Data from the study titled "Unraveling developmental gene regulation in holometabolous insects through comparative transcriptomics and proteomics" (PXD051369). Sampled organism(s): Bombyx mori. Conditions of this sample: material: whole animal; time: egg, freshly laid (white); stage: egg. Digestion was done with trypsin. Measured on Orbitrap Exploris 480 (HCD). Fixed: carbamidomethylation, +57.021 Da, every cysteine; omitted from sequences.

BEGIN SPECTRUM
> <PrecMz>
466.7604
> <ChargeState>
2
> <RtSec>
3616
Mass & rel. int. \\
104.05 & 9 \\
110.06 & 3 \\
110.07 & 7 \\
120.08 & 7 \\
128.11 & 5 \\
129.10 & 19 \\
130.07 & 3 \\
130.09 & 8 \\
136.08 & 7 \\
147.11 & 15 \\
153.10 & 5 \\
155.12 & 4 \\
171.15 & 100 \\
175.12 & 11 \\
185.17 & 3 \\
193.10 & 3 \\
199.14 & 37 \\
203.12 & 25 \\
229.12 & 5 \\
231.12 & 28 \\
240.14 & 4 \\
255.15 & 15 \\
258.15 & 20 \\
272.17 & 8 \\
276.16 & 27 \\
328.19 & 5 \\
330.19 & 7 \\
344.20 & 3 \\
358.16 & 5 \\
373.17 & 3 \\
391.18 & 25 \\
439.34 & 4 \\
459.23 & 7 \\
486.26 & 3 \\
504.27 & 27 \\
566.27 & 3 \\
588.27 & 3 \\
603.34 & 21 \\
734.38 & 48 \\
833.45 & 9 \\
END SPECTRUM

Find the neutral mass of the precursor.
Evaluating 2 × (m/z − 1.00728) gives 931.506 Da.

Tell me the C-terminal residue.
That is lysine (K).

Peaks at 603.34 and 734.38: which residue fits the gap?
The gap equals 131.04 and corresponds to methionine (M), which has a residue mass of 131.04.

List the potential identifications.
#1 VVMVIDEK (99%)

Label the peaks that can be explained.
104.05 is M immonium, 129.10 is y1-H2O, 130.09 is y1-NH3, 147.11 is y1, 171.15 is a2, 199.14 is b2, 203.12 is int VM-CO, 229.12 is int ID, 231.12 is int VM, 258.15 is y2-H2O, 276.16 is y2, 328.19 is int VID, 330.19 is b3, 344.20 is int MVI, 358.16 is int IDE, 373.17 is y3-H2O, 391.18 is y3, 459.23 is int MVID, 486.26 is y4-H2O, 504.27 is y4, 603.34 is y5, 734.38 is y6, 833.45 is y7

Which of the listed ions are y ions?
y1, y2, y3, y4, y5, y6 and y7.

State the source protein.
MOSC domain-containing protein (692954, A0A8R2RB64), residues 85 to 92.

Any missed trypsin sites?
None.

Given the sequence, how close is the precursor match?
That is an error of +1.5 ppm, since the calculated m/z is 466.7597.